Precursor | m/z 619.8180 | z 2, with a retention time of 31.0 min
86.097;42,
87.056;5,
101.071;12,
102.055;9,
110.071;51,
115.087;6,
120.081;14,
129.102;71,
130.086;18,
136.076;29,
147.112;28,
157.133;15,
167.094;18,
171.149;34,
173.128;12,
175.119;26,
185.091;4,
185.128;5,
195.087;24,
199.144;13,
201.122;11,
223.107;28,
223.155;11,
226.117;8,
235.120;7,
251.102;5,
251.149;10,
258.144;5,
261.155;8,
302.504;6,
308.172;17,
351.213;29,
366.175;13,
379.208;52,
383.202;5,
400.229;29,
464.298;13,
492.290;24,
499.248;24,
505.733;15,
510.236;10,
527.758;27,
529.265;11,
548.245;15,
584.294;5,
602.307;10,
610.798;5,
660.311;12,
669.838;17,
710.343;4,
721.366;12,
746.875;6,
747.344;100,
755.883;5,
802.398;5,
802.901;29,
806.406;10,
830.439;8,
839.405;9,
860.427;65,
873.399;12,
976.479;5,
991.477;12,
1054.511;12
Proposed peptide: ALGHISMEPQR, probability 0.99
Molecular formula: C52H87N17O16S
Calculated mass: 1237.6237 Da
Share of listed intensity explained: 58%
Cleavages seen: 8 of 10
Matched peaks:
86.097: immonium L/I
101.071: immonium Q
102.055: immonium E
110.071: immonium H
157.133: a2
167.094: int. GH-CO
173.128: int. IS-CO
175.119: y1
185.128: b2
195.087: int. GH
201.122: int. IS
223.155: int. HI-CO
226.117: int. PQ
251.149: int. HI
308.172: int. LGH
351.213: a4
379.208: b4
383.202: y3-NH3
400.229: y3
464.298: a5
492.290: b5
499.248: y8++
527.758: y9++
584.294: y10++
660.311: y5
747.344: y6
839.405: b8
860.427: y7
1054.511: y9

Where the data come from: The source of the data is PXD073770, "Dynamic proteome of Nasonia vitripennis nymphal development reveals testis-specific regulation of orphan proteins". Sample: Nasonia vitripennis. The enzyme used for digestion was trypsin. Source instrument: Q Exactive HF.